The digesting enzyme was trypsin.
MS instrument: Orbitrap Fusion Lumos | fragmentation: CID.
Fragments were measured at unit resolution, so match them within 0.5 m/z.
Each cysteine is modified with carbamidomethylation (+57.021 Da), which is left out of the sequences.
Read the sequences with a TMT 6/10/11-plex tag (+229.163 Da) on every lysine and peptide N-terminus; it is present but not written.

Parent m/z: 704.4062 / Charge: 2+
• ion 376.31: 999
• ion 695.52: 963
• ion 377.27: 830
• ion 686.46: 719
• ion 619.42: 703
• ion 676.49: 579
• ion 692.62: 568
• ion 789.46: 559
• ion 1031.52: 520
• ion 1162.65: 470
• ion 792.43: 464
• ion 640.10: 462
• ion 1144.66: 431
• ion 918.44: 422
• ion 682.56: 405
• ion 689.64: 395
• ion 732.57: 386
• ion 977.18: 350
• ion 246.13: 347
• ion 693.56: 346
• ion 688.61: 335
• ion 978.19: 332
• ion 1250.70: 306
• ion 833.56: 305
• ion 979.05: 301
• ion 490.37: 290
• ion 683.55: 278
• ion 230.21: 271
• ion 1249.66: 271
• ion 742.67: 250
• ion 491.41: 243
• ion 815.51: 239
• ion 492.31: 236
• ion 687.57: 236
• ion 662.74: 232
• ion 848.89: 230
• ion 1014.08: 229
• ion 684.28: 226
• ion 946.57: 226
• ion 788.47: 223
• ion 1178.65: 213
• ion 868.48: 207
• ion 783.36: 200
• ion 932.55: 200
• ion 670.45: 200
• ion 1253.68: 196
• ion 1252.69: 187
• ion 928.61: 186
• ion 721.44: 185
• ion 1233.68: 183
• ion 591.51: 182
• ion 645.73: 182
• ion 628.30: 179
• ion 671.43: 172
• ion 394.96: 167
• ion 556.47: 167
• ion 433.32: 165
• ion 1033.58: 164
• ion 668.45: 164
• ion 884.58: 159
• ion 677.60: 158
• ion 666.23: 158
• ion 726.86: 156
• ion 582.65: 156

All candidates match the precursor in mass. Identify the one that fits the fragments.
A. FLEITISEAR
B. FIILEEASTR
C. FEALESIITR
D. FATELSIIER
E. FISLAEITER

Final answer: A, FLEITISEAR. The b and y ion matches total 15 for A, 6 for B, 3 for C, 3 for D and 5 for E.

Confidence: very high, 99%
Fragment matches:
| m/z | ion |
|---|---|
| 246.13 | y2 |
| 490.37 | b2 |
| 591.51 | a3 |
| 619.42 | b3 |
| 676.49 | y6 |
| 677.60 | y6 13C |
| 695.52 | p-H2O++ |
| 732.57 | b4 |
| 789.46 | y7 |
| 815.51 | b5-H2O |
| 833.56 | b5 |
| 918.44 | y8 |
| 928.61 | b6-H2O |
| 946.57 | b6 |
| 1031.52 | y9 |
| 1033.58 | b7 |
| 1144.66 | b8-H2O |
| 1162.65 | b8 |
| 1233.68 | b9 |